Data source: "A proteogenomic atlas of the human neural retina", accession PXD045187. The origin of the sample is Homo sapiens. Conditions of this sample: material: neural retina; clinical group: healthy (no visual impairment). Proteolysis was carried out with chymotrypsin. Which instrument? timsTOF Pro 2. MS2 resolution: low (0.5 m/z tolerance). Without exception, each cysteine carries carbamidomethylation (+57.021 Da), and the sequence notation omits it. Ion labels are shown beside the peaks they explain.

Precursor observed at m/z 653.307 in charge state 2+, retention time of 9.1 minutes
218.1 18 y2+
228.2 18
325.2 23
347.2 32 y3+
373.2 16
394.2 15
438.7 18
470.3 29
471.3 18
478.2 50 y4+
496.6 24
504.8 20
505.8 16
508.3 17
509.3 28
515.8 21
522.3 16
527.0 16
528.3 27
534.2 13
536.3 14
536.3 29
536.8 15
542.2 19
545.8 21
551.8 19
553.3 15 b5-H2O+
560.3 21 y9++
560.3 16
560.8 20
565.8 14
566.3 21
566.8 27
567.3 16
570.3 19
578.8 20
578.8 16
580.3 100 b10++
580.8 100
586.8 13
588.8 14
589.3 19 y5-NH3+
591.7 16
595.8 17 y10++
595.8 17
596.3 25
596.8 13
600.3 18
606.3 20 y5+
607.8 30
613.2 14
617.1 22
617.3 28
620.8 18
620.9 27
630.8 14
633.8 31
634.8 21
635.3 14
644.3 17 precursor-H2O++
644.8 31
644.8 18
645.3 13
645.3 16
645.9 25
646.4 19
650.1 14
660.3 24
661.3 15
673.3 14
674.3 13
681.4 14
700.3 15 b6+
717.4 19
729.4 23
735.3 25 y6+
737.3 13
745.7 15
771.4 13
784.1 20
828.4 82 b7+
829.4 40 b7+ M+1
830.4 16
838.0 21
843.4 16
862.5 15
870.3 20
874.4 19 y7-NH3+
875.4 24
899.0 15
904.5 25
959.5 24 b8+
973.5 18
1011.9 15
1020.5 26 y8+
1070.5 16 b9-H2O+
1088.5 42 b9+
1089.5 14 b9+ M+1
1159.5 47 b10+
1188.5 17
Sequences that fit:
1. DAVEREKMEAQ	very strong
Modifications: none | Elemental formula: C52H88N16O21S | Calculated monoisotopic mass: 1304.6031 Da | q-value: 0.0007 | Protein match: A-kinase anchor protein 12 (AKAP12, Q02952) | Species: Homo sapiens | Cleavage: one end was not made by the enzyme